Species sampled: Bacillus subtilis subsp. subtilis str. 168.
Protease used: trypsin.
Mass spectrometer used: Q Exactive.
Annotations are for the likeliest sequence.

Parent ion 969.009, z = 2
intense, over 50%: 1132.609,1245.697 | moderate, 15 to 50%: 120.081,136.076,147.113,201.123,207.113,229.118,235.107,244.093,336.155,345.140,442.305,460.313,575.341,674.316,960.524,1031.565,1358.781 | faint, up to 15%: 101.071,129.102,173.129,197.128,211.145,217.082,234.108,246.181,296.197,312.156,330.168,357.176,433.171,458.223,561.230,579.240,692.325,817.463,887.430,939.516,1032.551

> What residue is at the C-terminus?
Residue: lysine (K).

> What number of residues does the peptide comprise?
A total of 17 residues.

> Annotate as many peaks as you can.
imm Q = 101.071 | imm F = 120.081 | y_1-18 = 129.102 | y_1 = 147.113 | ID-28 internal = 201.123 | a_2 = 207.113 | TD internal = 217.082 | ID internal = 229.118 | b_2 = 235.107 | DQ internal = 244.093 | y_2 = 246.181 | IDT-18 internal = 312.156 | IDT internal = 330.168 | b_3 = 336.155 | TDQ internal = 345.140 | DQL internal = 357.176 | b_4-18 = 433.171 | y_4-18 = 442.305 | TDQL internal = 458.223 | y_4 = 460.313 | b_5-18 = 561.230 | y_5 = 575.341 | b_5 = 579.240 | b_6-18 = 674.316 | b_6 = 692.325 | y_7 = 817.463 | y_8 = 960.524 | y_9 = 1031.565 | y_10 = 1132.609 | y_11 = 1245.697 | y_12 = 1358.781

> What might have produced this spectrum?
SFTDQLLTAE(+14.02)EIDTLVK (very likely, 85%)

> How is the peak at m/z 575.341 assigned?
That peak, m/z 575.341, is y_5: the last 5 residues (DTLVK), charge 1+.

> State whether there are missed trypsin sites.
No, none.

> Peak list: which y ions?
y1, y2, y4, y5, y7, y8, y9, y10, y11 and y12.

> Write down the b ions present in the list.
b2, b3, b5 and b6.